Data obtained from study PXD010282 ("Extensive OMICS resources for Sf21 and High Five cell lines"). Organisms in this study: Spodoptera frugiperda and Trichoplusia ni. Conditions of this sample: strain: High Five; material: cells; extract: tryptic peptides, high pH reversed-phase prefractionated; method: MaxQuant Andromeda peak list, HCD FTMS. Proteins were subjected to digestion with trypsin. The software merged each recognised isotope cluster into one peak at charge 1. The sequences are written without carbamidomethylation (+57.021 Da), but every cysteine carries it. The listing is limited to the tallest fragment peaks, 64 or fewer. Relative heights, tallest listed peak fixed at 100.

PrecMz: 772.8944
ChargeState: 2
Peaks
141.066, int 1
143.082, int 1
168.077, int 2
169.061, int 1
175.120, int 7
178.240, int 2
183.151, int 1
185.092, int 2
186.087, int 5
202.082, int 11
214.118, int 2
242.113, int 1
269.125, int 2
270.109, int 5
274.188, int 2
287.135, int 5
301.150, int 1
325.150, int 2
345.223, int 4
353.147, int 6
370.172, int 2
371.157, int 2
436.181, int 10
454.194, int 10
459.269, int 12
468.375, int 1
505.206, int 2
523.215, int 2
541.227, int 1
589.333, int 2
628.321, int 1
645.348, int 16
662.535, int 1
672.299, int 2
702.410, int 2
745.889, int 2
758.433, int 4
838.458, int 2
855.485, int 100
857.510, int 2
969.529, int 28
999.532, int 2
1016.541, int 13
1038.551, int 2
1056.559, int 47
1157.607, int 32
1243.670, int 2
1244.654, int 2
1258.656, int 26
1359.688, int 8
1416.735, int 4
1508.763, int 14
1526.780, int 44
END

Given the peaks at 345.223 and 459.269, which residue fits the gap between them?
The spacing of 114.046 matches asparagine (N), whose residue mass is 114.043.

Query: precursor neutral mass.
The expression (m/z − 1.00728) × 2 evaluates to 1543.774 Da.

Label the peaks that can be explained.
- 855.485: y7
- 1056.559: y9
- 1157.607: y10
- 969.529: y8
- 1258.656: y11
- 645.348: y5
- 459.269: y4
- 202.082: internal SN
- 175.120: y1
- 270.109: b3-NH3
- 287.135: b3
- 186.087: b2
- 345.223: y3
- 758.433: y6
- 1416.735: y13
- 168.077: b2-H2O
- 838.458: y7-NH3
- 269.125: b3-H2O
- 371.157: b4-NH3
- 274.188: y2
- 672.299: b7-H2O
- 1038.551: y9-H2O
- 370.172: b4-H2O
- 628.321: y5-NH3
- 169.061: b2-NH3

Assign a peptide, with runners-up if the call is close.
- QGTTTSNPLWNAVR - secure